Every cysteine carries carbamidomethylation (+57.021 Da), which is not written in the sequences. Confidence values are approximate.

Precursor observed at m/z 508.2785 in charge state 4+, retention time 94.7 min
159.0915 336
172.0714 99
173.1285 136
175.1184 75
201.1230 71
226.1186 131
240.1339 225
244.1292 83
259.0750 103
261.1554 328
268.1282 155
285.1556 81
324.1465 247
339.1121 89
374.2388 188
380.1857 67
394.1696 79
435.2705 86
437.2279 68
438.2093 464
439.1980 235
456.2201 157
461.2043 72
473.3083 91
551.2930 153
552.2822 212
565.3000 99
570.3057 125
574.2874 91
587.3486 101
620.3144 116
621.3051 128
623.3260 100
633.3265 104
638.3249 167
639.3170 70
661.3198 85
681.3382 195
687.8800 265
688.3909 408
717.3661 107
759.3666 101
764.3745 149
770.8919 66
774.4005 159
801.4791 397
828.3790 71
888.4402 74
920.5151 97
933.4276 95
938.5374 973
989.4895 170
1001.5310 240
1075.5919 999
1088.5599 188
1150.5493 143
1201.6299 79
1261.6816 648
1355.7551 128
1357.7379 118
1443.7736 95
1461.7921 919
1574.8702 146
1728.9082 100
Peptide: QGVGNLSIWHHLTNVLNK
Confidence: 99%
PTMs: none; Elemental formula: C91H144N28O25; Share of listed intensity explained: 71%; Backbone bonds with an ion: 13 of 17; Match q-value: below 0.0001; Protein match: Uncharacterized protein (g.19952, A0A1B6GMB1); Precursor neutral mass: 2029.085 Da
Peak identities:
261.16  y2
374.24  y3
473.31  y4
587.35  y5
688.39  y6
801.48  y7
938.54  y8
1075.59  y9
1261.68  y10
687.88  y11(2+)
1461.79  y12
1574.87  y13
285.16  b3
456.22  b5
244.13  y2-17
920.52  y8-18
1357.74  y11-17
1728.91  y15-17
268.13  b3-17
438.21  b5-18
439.20  b5-17
551.29  b6-18
552.28  b6-17
638.32  b7-18
639.32  b7-17
770.89  b14-17(2+)
172.07  int. GN
173.13  int. LS-28
201.12  int. LS
324.15  int. WH
437.23  int. IWH
461.20  int. WHH
574.29  int. IWHH
159.09  immonium W

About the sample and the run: Conditions of this sample: organism: Cuerna striata; material: spermatostyles (pooled from several males); extract: SDS-PAGE gel slice, in-gel tryptic digest; fraction: gel slice 2. The protein sample was treated with trypsin for digestion. The measurements were made on Orbitrap Fusion Lumos.